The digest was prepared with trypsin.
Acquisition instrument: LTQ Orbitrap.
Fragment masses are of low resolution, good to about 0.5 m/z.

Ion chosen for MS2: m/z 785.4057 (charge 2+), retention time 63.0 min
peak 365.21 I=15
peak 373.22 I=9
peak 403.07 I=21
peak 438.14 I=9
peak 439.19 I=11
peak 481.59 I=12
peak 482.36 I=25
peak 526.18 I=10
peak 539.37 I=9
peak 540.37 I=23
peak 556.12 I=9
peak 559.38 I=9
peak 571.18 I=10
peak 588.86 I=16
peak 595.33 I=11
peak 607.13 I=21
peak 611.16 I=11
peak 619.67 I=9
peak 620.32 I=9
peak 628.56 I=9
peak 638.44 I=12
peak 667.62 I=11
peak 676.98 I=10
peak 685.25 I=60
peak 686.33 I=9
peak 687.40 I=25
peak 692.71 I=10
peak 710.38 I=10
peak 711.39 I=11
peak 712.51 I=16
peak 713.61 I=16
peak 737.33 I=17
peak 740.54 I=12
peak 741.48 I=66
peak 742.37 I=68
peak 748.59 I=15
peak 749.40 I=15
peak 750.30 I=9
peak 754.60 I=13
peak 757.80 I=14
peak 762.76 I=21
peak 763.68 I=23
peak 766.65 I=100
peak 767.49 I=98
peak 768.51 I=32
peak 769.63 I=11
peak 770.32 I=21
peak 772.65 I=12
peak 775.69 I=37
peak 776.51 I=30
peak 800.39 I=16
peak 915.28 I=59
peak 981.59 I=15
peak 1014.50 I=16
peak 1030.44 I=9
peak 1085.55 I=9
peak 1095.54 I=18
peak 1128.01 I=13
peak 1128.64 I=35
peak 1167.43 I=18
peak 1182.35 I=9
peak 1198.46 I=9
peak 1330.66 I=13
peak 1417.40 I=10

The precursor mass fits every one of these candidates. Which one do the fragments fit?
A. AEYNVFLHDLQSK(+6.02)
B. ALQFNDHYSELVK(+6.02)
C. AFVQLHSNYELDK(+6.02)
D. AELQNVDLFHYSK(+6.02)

D, that is, AELQNVDLFHYSK(+6.02).

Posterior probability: 99%
Fragment matches: 403.07 [y3 +YSK(+6.02)]; 540.37 [y4 +H]; 687.40 [y5 +F]; 800.39 [y6 +L]; 915.28 [y7 +D]; 1014.50 [y8 +V]; 1128.64 [y9 +N]; 685.25 [y11²⁺ +LQ]; 556.12 [b5]; 770.32 [b7 +VD]; 1030.44 [b9 +LF]; 1167.43 [b10 +H]; 1330.66 [b11 +Y]